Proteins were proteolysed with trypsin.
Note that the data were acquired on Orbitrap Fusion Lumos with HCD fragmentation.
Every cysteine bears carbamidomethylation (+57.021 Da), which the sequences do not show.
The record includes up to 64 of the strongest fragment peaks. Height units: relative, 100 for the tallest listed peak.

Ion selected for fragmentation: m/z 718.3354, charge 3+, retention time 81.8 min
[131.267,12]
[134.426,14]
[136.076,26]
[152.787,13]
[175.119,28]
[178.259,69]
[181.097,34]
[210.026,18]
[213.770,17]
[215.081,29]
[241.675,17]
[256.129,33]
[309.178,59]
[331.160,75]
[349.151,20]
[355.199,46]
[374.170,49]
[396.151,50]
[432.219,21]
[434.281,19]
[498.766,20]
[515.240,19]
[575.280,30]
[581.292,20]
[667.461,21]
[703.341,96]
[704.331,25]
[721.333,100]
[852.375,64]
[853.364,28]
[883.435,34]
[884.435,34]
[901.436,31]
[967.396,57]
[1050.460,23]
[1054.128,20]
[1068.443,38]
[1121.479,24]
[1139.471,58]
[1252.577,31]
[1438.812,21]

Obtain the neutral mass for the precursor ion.
Evaluating 3 × (m/z − 1.00728) gives 2151.984 Da.

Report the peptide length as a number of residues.
It contains 20 residues.

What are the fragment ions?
[(136.076, "Y immonium"), (175.119, "y1"), (256.129, "b3"), (349.151, "internal GYQ"), (355.199, "b4"), (432.219, "y3"), (575.280, "b6"), (703.341, "b7"), (721.333, "y6"), (852.375, "y7"), (883.435, "b9-H2O"), (884.435, "b9-H2O isotope"), (901.436, "b9"), (967.396, "y8"), (1068.443, "y9"), (1121.479, "y10-H2O"), (1139.471, "y10"), (1252.577, "y11")]

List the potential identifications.
PSAVGYQPTLATDMGTMQER 99%